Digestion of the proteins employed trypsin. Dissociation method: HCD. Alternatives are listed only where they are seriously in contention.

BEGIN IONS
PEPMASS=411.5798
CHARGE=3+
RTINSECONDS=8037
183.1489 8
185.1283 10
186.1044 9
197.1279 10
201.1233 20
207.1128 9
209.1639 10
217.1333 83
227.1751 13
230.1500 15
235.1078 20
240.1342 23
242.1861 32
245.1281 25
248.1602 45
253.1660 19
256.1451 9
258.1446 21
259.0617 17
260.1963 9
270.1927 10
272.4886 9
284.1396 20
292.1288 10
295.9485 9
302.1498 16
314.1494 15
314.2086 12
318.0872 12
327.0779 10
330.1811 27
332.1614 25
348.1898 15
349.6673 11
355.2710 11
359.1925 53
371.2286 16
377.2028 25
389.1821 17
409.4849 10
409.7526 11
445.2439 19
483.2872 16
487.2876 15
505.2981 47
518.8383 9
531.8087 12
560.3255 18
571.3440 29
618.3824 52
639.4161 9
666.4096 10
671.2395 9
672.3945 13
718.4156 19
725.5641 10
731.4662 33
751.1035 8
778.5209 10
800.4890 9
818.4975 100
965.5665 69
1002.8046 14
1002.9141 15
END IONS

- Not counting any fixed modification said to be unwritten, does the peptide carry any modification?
  No modification to report.

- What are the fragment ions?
  248.1602 y2, 377.2028 y3, 505.2981 y4, 618.3824 y5, 731.4662 y6, 818.4975 y7, 409.7526 y7 2+, 965.5665 y8, 483.2872 y8 2+, 531.8087 y9 2+, 560.3255 y10 2+, 230.1500 y2-H2O, 359.1925 y3-H2O, 487.2876 y4-H2O, 800.4890 y7-H2O, 201.1233 int SL, 207.1128 int FS-CO, 217.1333 int PF-CO, 227.1751 int LL, 235.1078 int FS, 240.1342 int KE-H2O, 242.1861 int LK, 245.1281 int PF, 258.1446 int KE, 302.1498 int GPF, 314.1494 int PFS-H2O, 314.2086 int SLL, 330.1811 int FSL-H2O, 332.1614 int PFS, 348.1898 int FSL, 355.2710 int LLK, 371.2286 int LKE, 389.1821 int GPFS, 445.2439 int PFSL

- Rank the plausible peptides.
  LGPFSLLKETK
Conf.: secure, 99%

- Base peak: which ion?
  The ion y7 gives the peak at m/z 818.4975; it corresponds to the last 7 residues (SLLKETK), charge 1+.